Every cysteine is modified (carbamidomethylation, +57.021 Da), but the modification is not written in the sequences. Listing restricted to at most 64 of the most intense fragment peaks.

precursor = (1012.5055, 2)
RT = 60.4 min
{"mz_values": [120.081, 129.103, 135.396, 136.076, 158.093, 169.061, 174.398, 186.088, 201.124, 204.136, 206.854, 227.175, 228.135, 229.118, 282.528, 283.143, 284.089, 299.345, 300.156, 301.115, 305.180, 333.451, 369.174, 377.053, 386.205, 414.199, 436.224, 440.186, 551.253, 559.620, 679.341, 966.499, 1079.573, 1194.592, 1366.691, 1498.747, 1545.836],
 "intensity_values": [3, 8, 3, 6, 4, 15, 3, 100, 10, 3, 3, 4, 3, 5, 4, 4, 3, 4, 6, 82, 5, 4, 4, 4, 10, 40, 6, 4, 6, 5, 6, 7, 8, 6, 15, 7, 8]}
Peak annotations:
  129.103 y1-H2O+
  158.093 a2+
  169.061 b2-NH3+
  186.088 b2+
  201.124 internal LS
  204.136 y2+
  227.175 internal II
  229.118 internal DI
  284.089 b3-NH3+
  300.156 internal ADI
  301.115 b3+
  305.180 y3+
  386.205 a4+
  414.199 b4+
  436.224 y4+
  551.253 y5+
  679.341 y6+
  966.499 y9+
  1079.573 y10+
  1194.592 y11+
  1366.691 y13+
Best candidate: NADIIMTADLSSIKDMTGK
Match probability: 99%
Close rivals: none close
PTMs: none | Formula: C84H146N22O31S2 | Calculated mass: 2022.9966 Da | Mass error: -0.1 ppm | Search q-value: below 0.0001

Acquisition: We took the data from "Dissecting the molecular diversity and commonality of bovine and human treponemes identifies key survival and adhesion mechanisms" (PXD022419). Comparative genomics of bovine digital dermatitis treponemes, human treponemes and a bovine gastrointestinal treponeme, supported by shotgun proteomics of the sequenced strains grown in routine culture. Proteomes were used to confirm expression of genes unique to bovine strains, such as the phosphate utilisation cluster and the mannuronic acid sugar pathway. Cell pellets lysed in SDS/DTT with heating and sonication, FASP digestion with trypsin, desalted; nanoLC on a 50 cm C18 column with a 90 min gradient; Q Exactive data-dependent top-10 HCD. Digestion was done with trypsin. What were the spectra measured on? Q Exactive.